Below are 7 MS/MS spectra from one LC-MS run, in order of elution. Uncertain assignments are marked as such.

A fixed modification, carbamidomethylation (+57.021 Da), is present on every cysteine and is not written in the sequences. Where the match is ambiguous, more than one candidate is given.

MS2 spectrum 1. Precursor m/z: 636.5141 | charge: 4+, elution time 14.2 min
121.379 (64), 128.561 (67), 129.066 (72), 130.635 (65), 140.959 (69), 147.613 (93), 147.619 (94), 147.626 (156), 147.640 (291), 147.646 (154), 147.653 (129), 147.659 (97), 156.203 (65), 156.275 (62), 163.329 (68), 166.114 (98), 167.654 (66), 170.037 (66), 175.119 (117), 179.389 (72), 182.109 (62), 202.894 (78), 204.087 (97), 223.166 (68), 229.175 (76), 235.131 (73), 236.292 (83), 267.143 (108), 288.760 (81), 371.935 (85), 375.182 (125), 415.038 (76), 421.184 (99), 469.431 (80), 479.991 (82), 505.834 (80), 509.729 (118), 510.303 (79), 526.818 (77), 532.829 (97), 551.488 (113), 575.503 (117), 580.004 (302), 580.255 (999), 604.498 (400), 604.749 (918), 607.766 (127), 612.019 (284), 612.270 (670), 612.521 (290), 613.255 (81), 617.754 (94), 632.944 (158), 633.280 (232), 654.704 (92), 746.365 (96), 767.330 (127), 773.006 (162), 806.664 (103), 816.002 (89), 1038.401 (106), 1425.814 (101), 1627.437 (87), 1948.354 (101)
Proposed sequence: GAPADHGPEGS[Phospho]GGERHSDTDSDRR - 40%; or GAPADHGPEGSGGERHS[Phospho]DTDSDRR - 15%
What each peak is for the first candidate:
121.379 64 ?
128.561 67 ?
129.066 72 b2
130.635 65 ?
140.959 69 ?
147.613 93 ?
147.619 94 ?
147.626 156 ?
147.640 291 ?
147.646 154 ?
147.653 129 ?
147.659 97 ?
156.203 65 ?
156.275 62 ?
163.329 68 ?
166.114 98 y2²⁺
167.654 66 ?
170.037 66 ?
175.119 117 y1
179.389 72 ?
182.109 62 ?
202.894 78 ?
204.087 97 ?
223.166 68 ?
229.175 76 ?
235.131 73 ?
236.292 83 ?
267.143 108 y4²⁺
288.760 81 ?
371.935 85 ?
375.182 125 y6²⁺
415.038 76 ?
421.184 99 ?
469.431 80 ?
479.991 82 ?
505.834 80 ?
509.729 118 ?
510.303 79 ?
526.818 77 ?
532.829 97 ?
551.488 113 ?
575.503 117 ?
580.004 302 ?
580.255 999 ?
604.498 400 y22⁴⁺
604.749 918 y22⁴⁺ iso1
607.766 127 ?
612.019 284 precursor-H3PO4⁴⁺
612.270 670 precursor-H3PO4⁴⁺ iso1
612.521 290 precursor-H3PO4⁴⁺ iso2
613.255 81 ?
617.754 94 ?
632.944 158 ?
633.280 232 ?
654.704 92 ?
746.365 96 ?
767.330 127 ?
773.006 162 ?
806.664 103 ?
816.002 89 ?
1038.401 106 ?
1425.814 101 ?
1627.437 87 ?
1948.354 101 ?

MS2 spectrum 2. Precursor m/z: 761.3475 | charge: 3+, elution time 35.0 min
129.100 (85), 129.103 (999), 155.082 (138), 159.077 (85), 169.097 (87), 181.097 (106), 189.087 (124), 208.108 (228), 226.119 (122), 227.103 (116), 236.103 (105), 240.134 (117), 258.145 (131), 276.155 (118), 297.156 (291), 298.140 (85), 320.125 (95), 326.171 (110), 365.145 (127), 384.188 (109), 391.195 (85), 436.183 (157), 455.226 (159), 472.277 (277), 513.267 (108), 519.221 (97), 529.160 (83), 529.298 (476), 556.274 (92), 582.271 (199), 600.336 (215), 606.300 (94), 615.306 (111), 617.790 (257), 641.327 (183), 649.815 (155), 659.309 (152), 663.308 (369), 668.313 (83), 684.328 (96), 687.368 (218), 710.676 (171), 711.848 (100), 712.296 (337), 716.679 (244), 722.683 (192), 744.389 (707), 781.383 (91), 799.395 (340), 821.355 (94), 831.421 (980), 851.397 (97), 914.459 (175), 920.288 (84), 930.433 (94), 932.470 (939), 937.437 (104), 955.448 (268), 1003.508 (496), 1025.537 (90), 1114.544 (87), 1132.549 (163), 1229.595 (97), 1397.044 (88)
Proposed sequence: SEKPAQSASS[Phospho]PEATSGSAGPVEK - 90%; or SEKPAQSAS[Phospho]SPEATSGSAGPVEK - 5%
Mods: phosphorylation on S10 | Organism: Mus musculus
What each peak is for the first candidate:
129.100 85 ?
129.103 999 y1-H2O
155.082 138 int. GP
159.077 85 int. SA
169.097 87 int. PA
181.097 106 ?
189.087 124 a2
208.108 228 ?
226.119 122 int. AGP
227.103 116 int. PE
236.103 105 ?
240.134 117 ?
258.145 131 y2-H2O
276.155 118 y2
297.156 291 int. PAQ
298.140 85 int. PEA
320.125 95 ?
326.171 110 int. PVE
365.145 127 ?
384.188 109 int. PAQS
391.195 85 b8-H2O²⁺
436.183 157 ?
455.226 159 int. PAQSA
472.277 277 y4
513.267 108 b5
519.221 97 ?
529.160 83 ?
529.298 476 y5
556.274 92 ?
582.271 199 ?
600.336 215 y6
606.300 94 y13-H2O²⁺
615.306 111 y13²⁺
617.790 257 ?
641.327 183 b6
649.815 155 y14-H3PO4²⁺
659.309 152 ?
663.308 369 ?
668.313 83 ?
684.328 96 ?
687.368 218 y7
710.676 171 ?
711.848 100 ?
712.296 337 ?
716.679 244 ?
722.683 192 ?
744.389 707 y8
781.383 91 b8-H2O
799.395 340 b8
821.355 94 y17²⁺
831.421 980 y9
851.397 97 ?
914.459 175 y10-H2O
920.288 84 ?
930.433 94 ?
932.470 939 y10
937.437 104 ?
955.448 268 b10-H3PO4
1003.508 496 y11
1025.537 90 ?
1114.544 87 y12-H2O
1132.549 163 y12
1229.595 97 y13
1397.044 88 ?

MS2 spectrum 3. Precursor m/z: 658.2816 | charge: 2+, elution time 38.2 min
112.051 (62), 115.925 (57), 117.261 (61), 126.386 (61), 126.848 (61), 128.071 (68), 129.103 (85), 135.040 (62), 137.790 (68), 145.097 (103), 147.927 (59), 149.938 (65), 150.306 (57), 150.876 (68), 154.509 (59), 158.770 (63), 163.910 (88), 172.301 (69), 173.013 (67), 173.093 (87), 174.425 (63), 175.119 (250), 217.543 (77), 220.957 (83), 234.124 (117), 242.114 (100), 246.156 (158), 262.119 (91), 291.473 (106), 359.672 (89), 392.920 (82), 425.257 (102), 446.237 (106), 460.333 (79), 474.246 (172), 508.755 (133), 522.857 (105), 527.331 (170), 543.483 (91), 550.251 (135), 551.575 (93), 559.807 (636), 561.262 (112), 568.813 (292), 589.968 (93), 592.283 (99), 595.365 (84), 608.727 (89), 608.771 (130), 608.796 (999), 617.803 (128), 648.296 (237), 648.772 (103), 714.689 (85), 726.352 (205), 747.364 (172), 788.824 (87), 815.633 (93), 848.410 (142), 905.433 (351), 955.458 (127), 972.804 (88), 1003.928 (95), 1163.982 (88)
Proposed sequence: TAS[Phospho]AGTVSDAEAR - 95%
Mods: phosphorylation on S3 | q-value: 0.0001 | Organism: Mus musculus
What each peak is:
112.051 62 ?
115.925 57 ?
117.261 61 ?
126.386 61 ?
126.848 61 ?
128.071 68 ?
129.103 85 ?
135.040 62 ?
137.790 68 ?
145.097 103 a2
147.927 59 ?
149.938 65 ?
150.306 57 ?
150.876 68 ?
154.509 59 ?
158.770 63 ?
163.910 88 ?
172.301 69 ?
173.013 67 ?
173.093 87 b2
174.425 63 ?
175.119 250 y1
217.543 77 ?
220.957 83 ?
234.124 117 ?
242.114 100 b3-H3PO4
246.156 158 y2
262.119 91 ?
291.473 106 ?
359.672 89 ?
392.920 82 ?
425.257 102 ?
446.237 106 y4
460.333 79 ?
474.246 172 ?
508.755 133 ?
522.857 105 ?
527.331 170 ?
543.483 91 ?
550.251 135 ?
551.575 93 ?
559.807 636 ?
561.262 112 y5
568.813 292 ?
589.968 93 ?
592.283 99 ?
595.365 84 ?
608.727 89 ?
608.771 130 ?
608.796 999 ?
617.803 128 ?
648.296 237 y6
648.772 103 ?
714.689 85 ?
726.352 205 ?
747.364 172 y7
788.824 87 ?
815.633 93 ?
848.410 142 y8
905.433 351 y9
955.458 127 ?
972.804 88 ?
1003.928 95 ?
1163.982 88 ?

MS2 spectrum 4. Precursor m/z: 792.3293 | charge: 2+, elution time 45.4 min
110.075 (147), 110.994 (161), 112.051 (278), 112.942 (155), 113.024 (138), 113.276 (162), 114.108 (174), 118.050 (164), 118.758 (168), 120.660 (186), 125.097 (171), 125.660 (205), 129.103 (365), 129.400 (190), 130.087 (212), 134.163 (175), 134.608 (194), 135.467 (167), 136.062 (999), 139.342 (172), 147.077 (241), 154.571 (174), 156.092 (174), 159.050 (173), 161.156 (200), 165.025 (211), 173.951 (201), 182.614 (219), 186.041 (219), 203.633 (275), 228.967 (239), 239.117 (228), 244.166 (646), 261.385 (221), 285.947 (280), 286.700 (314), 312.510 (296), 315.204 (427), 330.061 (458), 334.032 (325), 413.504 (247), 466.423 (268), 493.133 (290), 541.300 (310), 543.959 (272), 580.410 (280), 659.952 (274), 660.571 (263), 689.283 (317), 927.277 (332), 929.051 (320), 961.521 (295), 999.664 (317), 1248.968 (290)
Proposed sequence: TASEGSEAET[Phospho]PEAPK - 35%; or TASEGS[Phospho]EAETPEAPK - 10%; or TAS[Phospho]EGSEAETPEAPK - 10%; or T[Phospho]ASEGSEAETPEAPK - 5%
What each peak is for the first candidate:
110.075 147 ?
110.994 161 ?
112.051 278 ?
112.942 155 ?
113.024 138 ?
113.276 162 ?
114.108 174 ?
118.050 164 ?
118.758 168 ?
120.660 186 ?
125.097 171 ?
125.660 205 ?
129.103 365 y1-H2O
129.400 190 ?
130.087 212 y1-NH3
134.163 175 ?
134.608 194 ?
135.467 167 ?
136.062 999 ?
139.342 172 ?
147.077 241 ?
154.571 174 ?
156.092 174 ?
159.050 173 ?
161.156 200 ?
165.025 211 ?
173.951 201 ?
182.614 219 ?
186.041 219 ?
203.633 275 ?
228.967 239 ?
239.117 228 ?
244.166 646 y2
261.385 221 ?
285.947 280 ?
286.700 314 ?
312.510 296 ?
315.204 427 y3
330.061 458 ?
334.032 325 ?
413.504 247 ?
466.423 268 ?
493.133 290 ?
541.300 310 y5
543.959 272 ?
580.410 280 ?
659.952 274 ?
660.571 263 ?
689.283 317 ?
927.277 332 ?
929.051 320 ?
961.521 295 ?
999.664 317 ?
1248.968 290 ?

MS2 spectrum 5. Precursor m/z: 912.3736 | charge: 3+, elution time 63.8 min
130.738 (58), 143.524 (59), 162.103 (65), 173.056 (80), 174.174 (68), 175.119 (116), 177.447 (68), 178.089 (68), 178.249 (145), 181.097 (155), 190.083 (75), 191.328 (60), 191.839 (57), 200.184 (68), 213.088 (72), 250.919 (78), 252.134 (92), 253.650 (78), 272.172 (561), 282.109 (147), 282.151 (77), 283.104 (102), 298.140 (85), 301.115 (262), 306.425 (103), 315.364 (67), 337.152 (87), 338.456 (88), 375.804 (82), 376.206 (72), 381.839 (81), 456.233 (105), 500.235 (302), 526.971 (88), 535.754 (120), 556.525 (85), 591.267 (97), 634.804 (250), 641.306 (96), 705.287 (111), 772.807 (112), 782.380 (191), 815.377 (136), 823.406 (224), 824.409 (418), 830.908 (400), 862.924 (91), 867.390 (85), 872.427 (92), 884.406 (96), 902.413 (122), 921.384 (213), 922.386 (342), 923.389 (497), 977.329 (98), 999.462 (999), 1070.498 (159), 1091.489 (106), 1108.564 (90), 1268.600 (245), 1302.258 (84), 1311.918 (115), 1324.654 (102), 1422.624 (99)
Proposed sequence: SSPDS[Phospho]PENT[Phospho]PPPTPTAPSSGSQHSGR - 40%; or SS[Phospho]PDSPENT[Phospho]PPPTPTAPSSGSQHSGR - 35%; or S[Phospho]SPDSPENT[Phospho]PPPTPTAPSSGSQHSGR - 10%; or SS[Phospho]PDS[Phospho]PENTPPPTPTAPSSGSQHSGR - 5%
Organism: Mus musculus
What each peak is for the first candidate:
130.738 58 ?
143.524 59 ?
162.103 65 ?
173.056 80 ?
174.174 68 ?
175.119 116 y1
177.447 68 ?
178.089 68 ?
178.249 145 ?
181.097 155 ?
190.083 75 ?
191.328 60 ?
191.839 57 ?
200.184 68 ?
213.088 72 ?
250.919 78 ?
252.134 92 ?
253.650 78 ?
272.172 561 ?
282.109 147 ?
282.151 77 ?
283.104 102 ?
298.140 85 ?
301.115 262 ?
306.425 103 ?
315.364 67 ?
337.152 87 ?
338.456 88 ?
375.804 82 ?
376.206 72 ?
381.839 81 ?
456.233 105 y4
500.235 302 y10²⁺
526.971 88 ?
535.754 120 y11²⁺
556.525 85 ?
591.267 97 ?
634.804 250 y13²⁺
641.306 96 ?
705.287 111 ?
772.807 112 ?
782.380 191 y16²⁺
815.377 136 y8
823.406 224 ?
824.409 418 ?
830.908 400 y17²⁺
862.924 91 ?
867.390 85 ?
872.427 92 y18-H3PO4²⁺
884.406 96 y9-H2O
902.413 122 y9
921.384 213 ?
922.386 342 ?
923.389 497 ?
977.329 98 b9-H3PO4
999.462 999 y10
1070.498 159 y11
1091.489 106 y21²⁺
1108.564 90 ?
1268.600 245 y13
1302.258 84 ?
1311.918 115 ?
1324.654 102 ?
1422.624 99 ?

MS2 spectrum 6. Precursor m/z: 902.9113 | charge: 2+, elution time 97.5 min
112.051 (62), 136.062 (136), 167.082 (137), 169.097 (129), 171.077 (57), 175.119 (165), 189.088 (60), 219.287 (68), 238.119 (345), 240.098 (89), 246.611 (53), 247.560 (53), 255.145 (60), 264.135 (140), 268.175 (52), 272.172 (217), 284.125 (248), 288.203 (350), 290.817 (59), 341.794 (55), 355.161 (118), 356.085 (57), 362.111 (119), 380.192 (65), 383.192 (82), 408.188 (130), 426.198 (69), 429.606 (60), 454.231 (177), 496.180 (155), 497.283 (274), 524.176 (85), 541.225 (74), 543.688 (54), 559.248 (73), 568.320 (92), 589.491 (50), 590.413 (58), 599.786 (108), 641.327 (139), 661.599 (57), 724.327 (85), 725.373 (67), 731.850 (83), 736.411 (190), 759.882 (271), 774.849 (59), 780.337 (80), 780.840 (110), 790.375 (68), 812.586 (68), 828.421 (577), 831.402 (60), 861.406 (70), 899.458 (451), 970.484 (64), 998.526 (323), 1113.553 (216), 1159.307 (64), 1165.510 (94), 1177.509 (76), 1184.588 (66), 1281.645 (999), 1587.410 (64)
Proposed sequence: STS[Phospho]PAPADVAPAQEDLR - 99%
Mods: phosphorylation on S3 | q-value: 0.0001 | Organism: Mus musculus
What each peak is:
112.051 62 ?
136.062 136 ?
167.082 137 ?
169.097 129 int. PA
171.077 57 b2-H2O
175.119 165 y1
189.088 60 b2
219.287 68 ?
238.119 345 ?
240.098 89 ?
246.611 53 ?
247.560 53 ?
255.145 60 ?
264.135 140 ?
268.175 52 ?
272.172 217 ?
284.125 248 int. PAD
288.203 350 y2
290.817 59 ?
341.794 55 ?
355.161 118 b4-H3PO4
356.085 57 b3
362.111 119 ?
380.192 65 ?
383.192 82 int. PADV
408.188 130 ?
426.198 69 b5-H3PO4
429.606 60 ?
454.231 177 int. PADVA
496.180 155 a5
497.283 274 ?
524.176 85 b5
541.225 74 int. PAQED
543.688 54 ?
559.248 73 ?
568.320 92 ?
589.491 50 ?
590.413 58 ?
599.786 108 ?
641.327 139 y12²⁺
661.599 57 ?
724.327 85 ?
725.373 67 y14²⁺
731.850 83 ?
736.411 190 ?
759.882 271 y15-H3PO4²⁺
774.849 59 ?
780.337 80 ?
780.840 110 ?
790.375 68 ?
812.586 68 ?
828.421 577 y7
831.402 60 ?
861.406 70 ?
899.458 451 y8
970.484 64 ?
998.526 323 y9
1113.553 216 y10
1159.307 64 ?
1165.510 94 ?
1177.509 76 ?
1184.588 66 y11
1281.645 999 y12
1587.410 64 ?

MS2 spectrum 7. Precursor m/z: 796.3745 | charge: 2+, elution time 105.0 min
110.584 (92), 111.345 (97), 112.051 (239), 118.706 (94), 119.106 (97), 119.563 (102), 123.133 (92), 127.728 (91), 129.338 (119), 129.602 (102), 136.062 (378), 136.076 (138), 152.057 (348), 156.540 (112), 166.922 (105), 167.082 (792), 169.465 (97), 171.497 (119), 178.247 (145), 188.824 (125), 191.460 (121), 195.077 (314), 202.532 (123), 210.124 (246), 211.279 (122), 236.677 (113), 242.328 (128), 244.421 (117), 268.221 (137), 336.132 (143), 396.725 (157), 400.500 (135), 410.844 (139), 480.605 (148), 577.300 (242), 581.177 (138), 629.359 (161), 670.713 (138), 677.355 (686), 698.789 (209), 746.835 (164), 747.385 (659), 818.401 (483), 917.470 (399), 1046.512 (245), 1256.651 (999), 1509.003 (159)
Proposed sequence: AS[Phospho]PPLEVSEEQVAR - 90%
Mods: phosphorylation on S2 | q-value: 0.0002 | Organism: Mus musculus
What each peak is:
110.584 92 ?
111.345 97 ?
112.051 239 ?
118.706 94 ?
119.106 97 ?
119.563 102 ?
123.133 92 ?
127.728 91 ?
129.338 119 ?
129.602 102 ?
136.062 378 ?
136.076 138 ?
152.057 348 ?
156.540 112 ?
166.922 105 ?
167.082 792 ?
169.465 97 ?
171.497 119 ?
178.247 145 ?
188.824 125 ?
191.460 121 ?
195.077 314 ?
202.532 123 ?
210.124 246 ?
211.279 122 ?
236.677 113 ?
242.328 128 ?
244.421 117 ?
268.221 137 ?
336.132 143 ?
396.725 157 ?
400.500 135 ?
410.844 139 ?
480.605 148 ?
577.300 242 b6-H3PO4
581.177 138 ?
629.359 161 ?
670.713 138 ?
677.355 686 y12²⁺
698.789 209 ?
746.835 164 ?
747.385 659 precursor-H3PO4²⁺
818.401 483 y7
917.470 399 y8
1046.512 245 y9
1256.651 999 y11
1509.003 159 ?

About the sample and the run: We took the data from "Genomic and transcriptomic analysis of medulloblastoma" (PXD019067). The sample originates from Mus musculus. Experimental condition: material: cerebellar neural progenitor cells (primary culture); extract: phosphopeptides. Protein digestion was performed with trypsin. Spectrometer: LTQ Orbitrap Elite.